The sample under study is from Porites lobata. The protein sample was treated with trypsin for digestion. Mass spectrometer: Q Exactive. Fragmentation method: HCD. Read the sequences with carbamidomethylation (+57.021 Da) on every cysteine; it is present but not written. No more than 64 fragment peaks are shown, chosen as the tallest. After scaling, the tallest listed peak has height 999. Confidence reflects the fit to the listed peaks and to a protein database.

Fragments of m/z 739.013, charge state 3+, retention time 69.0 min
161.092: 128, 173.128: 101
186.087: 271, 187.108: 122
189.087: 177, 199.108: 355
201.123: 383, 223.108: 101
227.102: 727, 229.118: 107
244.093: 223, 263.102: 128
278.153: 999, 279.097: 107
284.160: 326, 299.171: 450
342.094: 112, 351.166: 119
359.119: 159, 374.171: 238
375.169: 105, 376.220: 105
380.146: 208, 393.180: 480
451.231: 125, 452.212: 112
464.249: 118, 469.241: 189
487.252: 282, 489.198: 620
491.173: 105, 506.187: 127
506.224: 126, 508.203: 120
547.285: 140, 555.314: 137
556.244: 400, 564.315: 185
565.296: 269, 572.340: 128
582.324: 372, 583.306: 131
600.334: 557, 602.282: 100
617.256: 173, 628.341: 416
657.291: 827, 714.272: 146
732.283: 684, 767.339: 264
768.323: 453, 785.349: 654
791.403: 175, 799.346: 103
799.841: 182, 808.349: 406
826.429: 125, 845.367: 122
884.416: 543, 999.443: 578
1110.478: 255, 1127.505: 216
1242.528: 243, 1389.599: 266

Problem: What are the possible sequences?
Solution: TSLGELPEFNQDVQTYDMK
ID confidence: 99%
Competing matches: nothing close

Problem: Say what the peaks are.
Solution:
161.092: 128 [a2], 173.128: 101 [?]
186.087: 271 [?], 187.108: 122 [?]
189.087: 177 [b2], 199.108: 355 [?]
201.123: 383 [?], 223.108: 101 [?]
227.102: 727 [?], 229.118: 107 [?]
244.093: 223 [?], 263.102: 128 [?]
278.153: 999 [y2], 279.097: 107 [?]
284.160: 326 [b3-H2O], 299.171: 450 [?]
342.094: 112 [?], 351.166: 119 [?]
359.119: 159 [?], 374.171: 238 [PEF internal]
375.169: 105 [y3-H2O], 376.220: 105 [?]
380.146: 208 [TYD internal], 393.180: 480 [y3]
451.231: 125 [?], 452.212: 112 [?]
464.249: 118 [?], 469.241: 189 [?]
487.252: 282 [LPEF internal], 489.198: 620 [?]
491.173: 105 [?], 506.187: 127 [?]
506.224: 126 [?], 508.203: 120 [QTYD internal]
547.285: 140 [?], 555.314: 137 [?]
556.244: 400 [y4], 564.315: 185 [?]
565.296: 269 [?], 572.340: 128 [?]
582.324: 372 [?], 583.306: 131 [b6-H2O]
600.334: 557 [?], 602.282: 100 [?]
617.256: 173 [?], 628.341: 416 [?]
657.291: 827 [y5], 714.272: 146 [?]
732.283: 684 [?], 767.339: 264 [y6-H2O]
768.323: 453 [y6-NH3], 785.349: 654 [y6]
791.403: 175 [?], 799.346: 103 [y13-NH3 2+]
799.841: 182 [y13-NH3 2+ isotope], 808.349: 406 [?]
826.429: 125 [?], 845.367: 122 [?]
884.416: 543 [y7], 999.443: 578 [y8]
1110.478: 255 [y9-NH3], 1127.505: 216 [y9]
1242.528: 243 [?], 1389.599: 266 [?]

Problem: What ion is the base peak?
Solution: At m/z 278.153: y2, corresponding to the last 2 residues (MK), charge 1+.

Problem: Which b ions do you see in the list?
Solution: b2.

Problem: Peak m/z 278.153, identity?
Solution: m/z 278.153 is due to y2, that is, the last 2 residues (MK), charge 1+.

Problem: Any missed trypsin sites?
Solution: Missed sites: 0.